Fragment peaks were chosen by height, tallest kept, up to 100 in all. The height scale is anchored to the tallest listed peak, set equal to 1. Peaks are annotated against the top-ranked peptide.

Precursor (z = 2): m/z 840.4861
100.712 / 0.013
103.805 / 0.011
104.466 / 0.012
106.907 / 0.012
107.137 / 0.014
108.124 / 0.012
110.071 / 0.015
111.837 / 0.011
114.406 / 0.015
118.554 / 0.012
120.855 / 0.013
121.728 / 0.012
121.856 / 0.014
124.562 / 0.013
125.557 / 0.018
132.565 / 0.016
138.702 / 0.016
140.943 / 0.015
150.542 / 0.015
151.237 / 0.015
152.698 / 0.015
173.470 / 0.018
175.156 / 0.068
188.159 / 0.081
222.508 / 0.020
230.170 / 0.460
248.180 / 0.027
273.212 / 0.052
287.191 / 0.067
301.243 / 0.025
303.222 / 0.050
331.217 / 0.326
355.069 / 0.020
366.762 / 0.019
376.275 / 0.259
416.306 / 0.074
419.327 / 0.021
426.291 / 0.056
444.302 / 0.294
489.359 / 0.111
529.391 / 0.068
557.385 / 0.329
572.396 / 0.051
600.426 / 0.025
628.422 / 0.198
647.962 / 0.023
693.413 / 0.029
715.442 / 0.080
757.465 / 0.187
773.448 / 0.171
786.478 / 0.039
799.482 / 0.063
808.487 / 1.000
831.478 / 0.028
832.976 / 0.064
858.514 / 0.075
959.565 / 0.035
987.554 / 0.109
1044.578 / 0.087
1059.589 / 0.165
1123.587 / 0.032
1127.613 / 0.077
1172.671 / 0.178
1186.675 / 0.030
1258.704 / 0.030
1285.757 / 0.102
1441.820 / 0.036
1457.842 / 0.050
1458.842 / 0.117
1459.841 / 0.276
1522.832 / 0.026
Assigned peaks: 230.170 -> cleaved tag; 303.222 -> a1; 331.217 -> b1; 376.275 -> y1; 416.306 -> a2; 426.291 -> b2-H2O; 444.302 -> b2; 489.359 -> y2; 529.391 -> a3; 557.385 -> b3; 572.396 -> y3-CH4SO; 600.426 -> a4; 628.422 -> b4; 693.413 -> y4; 757.465 -> b5; 808.487 -> p-CH4SO++; 831.478 -> p-H2O++; 858.514 -> b6; 959.565 -> a7; 987.554 -> b7; 1044.578 -> b8; 1059.589 -> y8-CH4SO; 1123.587 -> y8; 1127.613 -> b9-CH4SO; 1172.671 -> y9-CH4SO; 1285.757 -> y10-CH4SO
What it could be:
#1 (tmt)-TILAETEGM(ox)LK(tmt) | confident, 99%
Calculated monoisotopic mass: 1678.9581 Da
Mass error: -0.3 ppm
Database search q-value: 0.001
Taxon: Mus musculus
Measured neutral mass: 1678.958 Da

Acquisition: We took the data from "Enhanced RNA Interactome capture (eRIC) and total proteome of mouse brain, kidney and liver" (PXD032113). Species: Mus musculus. Organ cryosections UV-crosslinked (254 nm) or not, lysed, poly(A) RNPs captured on LNA2.T beads and RNase-eluted; SP3 digestion, TMT10plex labelling, high-pH fractionation; nano-LC C18 on Orbitrap Fusion Lumos, positive DDA. Sample conditions: strain: C57BL/6J; genotype: wild type. Peptides were produced with trypsin as the protease. For these measurements the instrument was Orbitrap Fusion Lumos.